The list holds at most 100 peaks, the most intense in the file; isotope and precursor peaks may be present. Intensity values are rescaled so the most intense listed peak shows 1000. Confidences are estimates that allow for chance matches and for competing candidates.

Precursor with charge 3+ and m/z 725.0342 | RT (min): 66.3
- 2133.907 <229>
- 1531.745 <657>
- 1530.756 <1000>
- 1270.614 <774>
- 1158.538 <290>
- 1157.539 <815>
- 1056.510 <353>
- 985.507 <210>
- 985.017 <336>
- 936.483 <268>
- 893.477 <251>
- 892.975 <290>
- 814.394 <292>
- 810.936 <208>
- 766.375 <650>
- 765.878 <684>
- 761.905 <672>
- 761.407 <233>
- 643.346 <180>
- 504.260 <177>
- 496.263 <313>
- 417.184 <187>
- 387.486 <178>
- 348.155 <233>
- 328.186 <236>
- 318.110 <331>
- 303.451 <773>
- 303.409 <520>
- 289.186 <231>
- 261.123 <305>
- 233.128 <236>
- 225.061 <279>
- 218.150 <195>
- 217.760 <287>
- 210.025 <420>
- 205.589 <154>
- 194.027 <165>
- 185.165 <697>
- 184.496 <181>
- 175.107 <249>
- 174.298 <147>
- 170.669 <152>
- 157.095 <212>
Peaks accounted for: 185.165 (a2), 233.128 (int PY-CO), 261.123 (int PY), 318.110 (int DAM), 328.186 (b3), 496.263 (y4), 643.346 (b6), 765.878 (y13++), 766.375 (y13++ isotope), 814.394 (y7), 1056.510 (y9), 1157.539 (y10), 1158.538 (y10 isotope), 1270.614 (y11), 1530.756 (y13)
Putative peptide: VLDAMLPYLTNQFGNPHSR
Chance of being right: 90%
Theoretical neutral mass: 2172.0786 Da; Intensity explained: 47%; Bond coverage: 7 of 18; Protein: cysteine desulfurase (Dvir\GJ17504, B4LQW5); Order not shown by the fragments: V1-D3, A4-L6, P7-Y8, N11-Q12, F13-N15, P16-R19

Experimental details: organism=Drosophila virilis. Digestion was done with trypsin. These are HCD spectra acquired on Q Exactive HF.